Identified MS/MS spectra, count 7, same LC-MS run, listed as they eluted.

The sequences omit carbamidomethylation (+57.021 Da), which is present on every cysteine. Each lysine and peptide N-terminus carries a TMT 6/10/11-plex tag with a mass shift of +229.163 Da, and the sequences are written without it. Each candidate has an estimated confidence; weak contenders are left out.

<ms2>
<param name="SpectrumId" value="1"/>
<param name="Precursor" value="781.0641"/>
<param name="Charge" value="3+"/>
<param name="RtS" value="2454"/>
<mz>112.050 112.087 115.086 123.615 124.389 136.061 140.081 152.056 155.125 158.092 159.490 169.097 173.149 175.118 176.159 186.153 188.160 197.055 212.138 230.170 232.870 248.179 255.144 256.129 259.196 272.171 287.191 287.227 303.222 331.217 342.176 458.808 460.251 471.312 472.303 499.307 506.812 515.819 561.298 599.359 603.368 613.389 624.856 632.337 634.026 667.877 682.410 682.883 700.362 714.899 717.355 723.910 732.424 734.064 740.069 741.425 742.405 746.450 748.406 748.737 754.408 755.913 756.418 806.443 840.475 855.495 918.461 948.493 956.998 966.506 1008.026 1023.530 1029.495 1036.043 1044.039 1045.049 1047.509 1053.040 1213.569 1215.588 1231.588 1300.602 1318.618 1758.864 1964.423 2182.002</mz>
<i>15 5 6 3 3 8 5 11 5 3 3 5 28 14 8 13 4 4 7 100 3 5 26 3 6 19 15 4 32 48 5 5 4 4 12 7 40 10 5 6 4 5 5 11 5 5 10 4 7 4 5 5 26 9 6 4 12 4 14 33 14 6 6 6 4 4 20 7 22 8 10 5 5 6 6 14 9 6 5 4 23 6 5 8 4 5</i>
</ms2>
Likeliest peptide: TPASKS(ph)PSEGQTATTSPR
Confidence: 0.98
Other contenders: -
Fragment assignments:
230.170 tag ion
331.217 b1+
506.812 b6-H3PO4++
748.737 precursor-H3PO4+++ 13C
303.222 a1+
255.144 y2-NH3+
1231.588 y12+
956.998 y17-H3PO4++
918.461 y9+
272.171 y2+
748.406 precursor-H3PO4+++
175.118 y1+
472.303 b5++
632.337 y6+
1047.509 y10+
499.307 b3+
756.418 b11-H3PO4++ 13C
1300.602 y13-H3PO4+
755.913 b11-H3PO4++
806.443 b12-H3PO4++
342.176 y3-NH3+
1213.569 y12-H2O+
613.389 internal PASK
112.087 imm(R-NH3)
561.298 y5+
1029.495 y10-H2O+
471.312 a3+
460.251 y4+
158.092 y1-NH3+
256.129 internal PAS

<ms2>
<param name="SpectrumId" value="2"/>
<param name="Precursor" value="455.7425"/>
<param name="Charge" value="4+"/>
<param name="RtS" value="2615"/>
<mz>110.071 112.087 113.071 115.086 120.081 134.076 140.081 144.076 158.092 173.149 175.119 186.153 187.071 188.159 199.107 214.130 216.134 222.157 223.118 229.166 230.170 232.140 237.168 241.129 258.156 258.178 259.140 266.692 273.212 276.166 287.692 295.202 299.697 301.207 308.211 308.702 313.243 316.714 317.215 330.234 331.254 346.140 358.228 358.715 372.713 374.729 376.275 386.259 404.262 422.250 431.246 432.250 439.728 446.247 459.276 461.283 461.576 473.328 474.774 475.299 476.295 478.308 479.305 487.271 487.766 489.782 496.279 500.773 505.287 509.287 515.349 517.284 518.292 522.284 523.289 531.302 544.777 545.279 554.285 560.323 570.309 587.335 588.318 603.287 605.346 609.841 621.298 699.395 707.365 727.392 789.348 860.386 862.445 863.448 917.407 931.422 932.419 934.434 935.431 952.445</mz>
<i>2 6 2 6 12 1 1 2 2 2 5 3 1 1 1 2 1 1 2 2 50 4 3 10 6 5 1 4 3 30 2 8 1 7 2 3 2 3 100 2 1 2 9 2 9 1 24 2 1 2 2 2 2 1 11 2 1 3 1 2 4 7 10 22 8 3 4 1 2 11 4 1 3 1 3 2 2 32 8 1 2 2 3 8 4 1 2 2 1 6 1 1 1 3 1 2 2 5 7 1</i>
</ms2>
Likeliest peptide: AGETRFT(ph)DTRK
Confidence: 0.99
Other contenders: -
Fragment assignments:
317.215 y3++
230.170 tag ion
545.279 b8-H3PO4++
376.275 y1+
487.271 b3+
120.081 imm(F)
459.276 a3+
372.713 b5++
358.228 b2+
487.766 b7-H3PO4++
301.207 b1+
258.156 internal TR
727.392 b5-NH3+
112.087 imm(R-NH3)
258.178 y2-NH3++
515.349 y2-NH3+
266.692 y2++
489.782 y6-H3PO4++
273.212 a1+
308.702 y3-NH3++
588.318 b4+
330.234 a2+
570.309 b4-H2O+
308.211 y3-H2O++
431.246 precursor-H3PO4++++
446.247 b6++
374.729 y4++
187.071 internal GE
560.323 a4+

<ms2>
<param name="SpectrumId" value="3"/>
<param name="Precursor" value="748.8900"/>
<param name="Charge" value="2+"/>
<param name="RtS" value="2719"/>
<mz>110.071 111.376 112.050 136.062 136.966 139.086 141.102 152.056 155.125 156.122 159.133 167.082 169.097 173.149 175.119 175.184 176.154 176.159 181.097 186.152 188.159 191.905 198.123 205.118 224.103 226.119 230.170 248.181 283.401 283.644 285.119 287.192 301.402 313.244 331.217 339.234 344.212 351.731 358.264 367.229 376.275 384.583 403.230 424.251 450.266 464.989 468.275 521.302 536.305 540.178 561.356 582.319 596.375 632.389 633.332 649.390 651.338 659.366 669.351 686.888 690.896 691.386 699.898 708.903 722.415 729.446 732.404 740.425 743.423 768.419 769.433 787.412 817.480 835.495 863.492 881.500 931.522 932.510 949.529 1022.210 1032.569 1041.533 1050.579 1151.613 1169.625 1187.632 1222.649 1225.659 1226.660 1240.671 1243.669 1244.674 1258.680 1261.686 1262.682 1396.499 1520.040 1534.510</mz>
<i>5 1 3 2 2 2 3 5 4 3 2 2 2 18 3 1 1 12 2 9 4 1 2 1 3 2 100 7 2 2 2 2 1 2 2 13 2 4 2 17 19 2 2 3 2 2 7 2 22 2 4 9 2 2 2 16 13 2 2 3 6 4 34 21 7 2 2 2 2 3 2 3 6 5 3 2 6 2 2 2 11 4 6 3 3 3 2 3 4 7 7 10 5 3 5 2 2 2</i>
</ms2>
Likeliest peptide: HTNS(ph)VICK
Confidence: 0.99
Other contenders: -
Fragment assignments:
230.170 tag ion
699.898 precursor-H3PO4++
536.305 y2+
376.275 y1+
367.229 b1+
649.390 y3+
651.338 b4-H3PO4+
339.234 a1+
1032.569 y7-H3PO4+
582.319 b3+
468.275 b2+
817.480 y5-H3PO4+
931.522 y6-H3PO4+
110.071 imm(H)
863.492 b6-H3PO4+
450.266 b2-H2O+
358.264 y1-H2O+

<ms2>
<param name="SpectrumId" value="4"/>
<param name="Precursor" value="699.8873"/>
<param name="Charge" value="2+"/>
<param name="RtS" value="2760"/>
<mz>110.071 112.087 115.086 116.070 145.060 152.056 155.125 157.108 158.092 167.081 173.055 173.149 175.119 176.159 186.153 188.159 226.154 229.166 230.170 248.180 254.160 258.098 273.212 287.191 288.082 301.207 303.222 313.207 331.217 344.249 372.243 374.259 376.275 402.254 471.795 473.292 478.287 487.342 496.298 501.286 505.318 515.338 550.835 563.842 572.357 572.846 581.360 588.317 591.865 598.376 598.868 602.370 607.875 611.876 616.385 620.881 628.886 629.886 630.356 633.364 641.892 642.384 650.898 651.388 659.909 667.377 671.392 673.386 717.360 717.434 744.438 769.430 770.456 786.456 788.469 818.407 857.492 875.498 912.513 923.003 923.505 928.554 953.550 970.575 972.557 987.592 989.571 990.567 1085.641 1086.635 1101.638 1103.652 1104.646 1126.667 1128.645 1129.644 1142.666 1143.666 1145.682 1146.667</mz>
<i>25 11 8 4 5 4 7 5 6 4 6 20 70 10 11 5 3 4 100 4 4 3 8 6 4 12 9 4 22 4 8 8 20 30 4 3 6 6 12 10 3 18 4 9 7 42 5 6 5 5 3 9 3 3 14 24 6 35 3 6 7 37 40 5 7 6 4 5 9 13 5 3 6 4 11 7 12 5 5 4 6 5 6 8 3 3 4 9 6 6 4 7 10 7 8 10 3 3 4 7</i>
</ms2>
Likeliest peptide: TAITTAS(ph)IRR
Confidence: 0.99
Other contenders: -
Fragment assignments:
230.170 tag ion
175.119 y1+
650.898 precursor-H3PO4++
402.254 b2+
331.217 b1+
515.338 b3+
616.385 b4+
717.434 b5+
857.492 b7-H3PO4+
788.469 b6+
112.087 imm(R-NH3)
303.222 a1+
563.842 b9-H3PO4++
970.575 b8-H3PO4+
374.259 a2+
1126.667 b9-H3PO4+
487.342 a3+
158.092 y1-NH3+
770.456 b6-H2O+
157.108 y1-H2O+
598.376 b4-H2O+
786.456 y7-H3PO4+
313.207 y2-H2O+

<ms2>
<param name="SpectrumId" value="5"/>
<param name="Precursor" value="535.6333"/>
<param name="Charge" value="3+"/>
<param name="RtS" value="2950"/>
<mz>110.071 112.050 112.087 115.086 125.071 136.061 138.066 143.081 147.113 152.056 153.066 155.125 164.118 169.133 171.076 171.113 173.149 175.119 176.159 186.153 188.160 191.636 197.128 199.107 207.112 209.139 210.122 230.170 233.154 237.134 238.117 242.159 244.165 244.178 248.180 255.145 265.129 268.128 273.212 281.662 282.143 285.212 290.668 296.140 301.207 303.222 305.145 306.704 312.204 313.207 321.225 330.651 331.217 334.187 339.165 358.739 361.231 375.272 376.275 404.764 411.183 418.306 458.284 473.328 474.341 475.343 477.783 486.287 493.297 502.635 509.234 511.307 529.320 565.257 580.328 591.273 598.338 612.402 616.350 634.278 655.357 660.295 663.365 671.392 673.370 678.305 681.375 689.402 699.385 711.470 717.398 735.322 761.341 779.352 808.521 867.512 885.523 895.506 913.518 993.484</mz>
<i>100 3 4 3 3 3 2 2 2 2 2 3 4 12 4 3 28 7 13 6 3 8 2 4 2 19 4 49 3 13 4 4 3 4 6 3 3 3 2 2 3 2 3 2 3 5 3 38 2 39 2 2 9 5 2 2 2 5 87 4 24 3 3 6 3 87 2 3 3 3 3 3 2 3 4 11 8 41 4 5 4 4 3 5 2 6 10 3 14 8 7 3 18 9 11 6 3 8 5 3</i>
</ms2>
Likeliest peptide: T(ph)PTSTPVHVK
Confidence: 0.98
Other contenders: -
Fragment assignments:
110.071 imm(H)
376.275 y1+
475.343 y2+
230.170 tag ion
612.402 y3+
306.704 y3++
411.183 b1+
209.139 internal VH-CO
699.385 b5-H3PO4+
237.134 internal VH
169.133 internal PV-CO
591.273 b3-H2O+
808.521 y5+
779.352 b5-H2O+
711.470 y4+
895.506 b7-H3PO4+
598.338 b4-H3PO4+
678.305 b4-H2O+
334.187 internal PVH
404.764 y5++
199.107 internal PT
511.307 b3-H3PO4+
993.484 b7+
171.113 internal PT-CO
197.128 internal PV

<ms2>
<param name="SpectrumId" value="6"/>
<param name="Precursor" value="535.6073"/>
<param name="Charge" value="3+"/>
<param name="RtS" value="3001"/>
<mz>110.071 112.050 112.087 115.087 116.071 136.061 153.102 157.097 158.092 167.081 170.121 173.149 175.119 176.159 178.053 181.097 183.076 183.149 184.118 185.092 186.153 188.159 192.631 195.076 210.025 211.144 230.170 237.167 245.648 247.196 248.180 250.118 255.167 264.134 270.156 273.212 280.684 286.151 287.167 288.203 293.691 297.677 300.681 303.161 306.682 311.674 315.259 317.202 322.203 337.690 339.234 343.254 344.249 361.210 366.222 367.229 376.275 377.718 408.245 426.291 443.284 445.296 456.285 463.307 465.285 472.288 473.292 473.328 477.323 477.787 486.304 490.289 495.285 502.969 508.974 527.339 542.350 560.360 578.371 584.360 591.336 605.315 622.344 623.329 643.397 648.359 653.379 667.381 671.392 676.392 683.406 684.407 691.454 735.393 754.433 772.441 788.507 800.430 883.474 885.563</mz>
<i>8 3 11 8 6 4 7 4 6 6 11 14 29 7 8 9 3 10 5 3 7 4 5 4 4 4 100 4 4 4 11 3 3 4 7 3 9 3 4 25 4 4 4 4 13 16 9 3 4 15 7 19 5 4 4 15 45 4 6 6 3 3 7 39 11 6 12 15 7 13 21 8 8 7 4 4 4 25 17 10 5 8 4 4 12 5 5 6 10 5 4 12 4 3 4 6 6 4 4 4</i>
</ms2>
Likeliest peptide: LM(ox)TGSET(ph)PSK
Confidence: 0.99
Other contenders: -
Fragment assignments:
230.170 tag ion
376.275 y1+
463.307 y2+
560.360 y3+
343.254 b1+
643.397 y4-H3PO4+
584.360 b4-CH4SO+
671.392 b5-CH4SO+
315.259 a1+
280.684 y3++
490.289 b2+
426.291 b2-CH4SO+
772.441 y5-H3PO4+
648.359 b4+
591.336 b3+
800.430 b6-CH4SO+
527.339 b3-CH4SO+
322.203 y4-H3PO4++
542.350 y3-H2O+
445.296 y2-H2O+
735.393 b5+

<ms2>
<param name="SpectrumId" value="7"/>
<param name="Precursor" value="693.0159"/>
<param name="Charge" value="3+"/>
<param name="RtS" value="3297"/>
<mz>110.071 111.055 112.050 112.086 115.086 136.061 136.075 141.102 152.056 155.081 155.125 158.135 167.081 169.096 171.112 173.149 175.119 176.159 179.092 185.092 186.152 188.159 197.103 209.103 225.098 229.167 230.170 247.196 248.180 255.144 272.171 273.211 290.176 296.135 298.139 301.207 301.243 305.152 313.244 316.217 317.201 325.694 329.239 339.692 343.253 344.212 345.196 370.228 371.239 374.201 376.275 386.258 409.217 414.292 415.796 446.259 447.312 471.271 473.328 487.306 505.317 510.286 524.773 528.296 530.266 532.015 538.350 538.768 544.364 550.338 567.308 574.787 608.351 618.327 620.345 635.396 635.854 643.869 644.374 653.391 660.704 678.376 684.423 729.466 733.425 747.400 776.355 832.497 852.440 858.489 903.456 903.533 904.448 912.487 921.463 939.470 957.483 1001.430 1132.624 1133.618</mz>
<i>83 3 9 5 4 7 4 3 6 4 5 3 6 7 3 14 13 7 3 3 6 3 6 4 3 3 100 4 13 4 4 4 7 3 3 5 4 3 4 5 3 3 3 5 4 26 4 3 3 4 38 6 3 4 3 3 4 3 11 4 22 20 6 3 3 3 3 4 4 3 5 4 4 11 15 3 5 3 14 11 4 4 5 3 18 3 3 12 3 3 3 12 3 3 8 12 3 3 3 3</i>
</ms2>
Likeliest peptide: NPS(ph)PASSSHAVLDEK
Confidence: 0.95
Other contenders: -
Fragment assignments:
230.170 tag ion
110.071 imm(H)
376.275 y1+
344.212 b1+
505.317 y2+
510.286 b3-H3PO4+
733.425 y4+
620.345 y3+
939.470 b8-H3PO4+
832.497 y5+
903.533 y6+
316.217 a1+
487.306 y2-H2O+
538.768 b9-H3PO4++
678.376 b5-H3PO4+
852.440 b7-H3PO4+
296.135 internal SHA
776.355 b5+

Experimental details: organism=Homo sapiens. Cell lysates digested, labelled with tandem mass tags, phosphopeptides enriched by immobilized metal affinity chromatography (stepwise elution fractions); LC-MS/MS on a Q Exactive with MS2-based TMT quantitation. For digestion, trypsin was used. What were the spectra measured on? Q Exactive.